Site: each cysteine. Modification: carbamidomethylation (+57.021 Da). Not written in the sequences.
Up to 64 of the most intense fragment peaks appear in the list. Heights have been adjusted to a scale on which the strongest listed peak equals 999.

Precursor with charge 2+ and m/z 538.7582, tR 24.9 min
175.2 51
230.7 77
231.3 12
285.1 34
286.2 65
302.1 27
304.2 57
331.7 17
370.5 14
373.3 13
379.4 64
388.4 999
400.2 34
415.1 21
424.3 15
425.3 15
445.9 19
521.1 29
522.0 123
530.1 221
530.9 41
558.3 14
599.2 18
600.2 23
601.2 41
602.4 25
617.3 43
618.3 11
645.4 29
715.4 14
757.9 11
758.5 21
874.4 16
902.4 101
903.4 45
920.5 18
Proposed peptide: WDLSDRER (0.99)
Modified residues: none | Calculated mass: 1075.5047 Da | Bonds covered: 5 of 7 | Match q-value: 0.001 | Peptide ends: one end was not made by the enzyme
Fragment matches: 175.2 y1, 285.1 b2-NH3, 286.2 y2-H2O, 302.1 b2, 304.2 y2, 388.4 y6++, 415.1 b3, 530.1 parent-H2O++, 617.3 b5, 618.3 b5 isotope, 645.4 y5-NH3, 758.5 y6-NH3, 902.4 b7, 903.4 b7 isotope

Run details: This sample is of Arabidopsis thaliana origin. Recombinant protein incubated with ATP, separated by SDS-PAGE, in-gel tryptic digestion, LC-MS/MS on an LTQ Orbitrap. Digest: trypsin. Mass spectrometer LTQ Orbitrap, fragmentation CID. The fragment scans are low resolution (about ±0.5 m/z).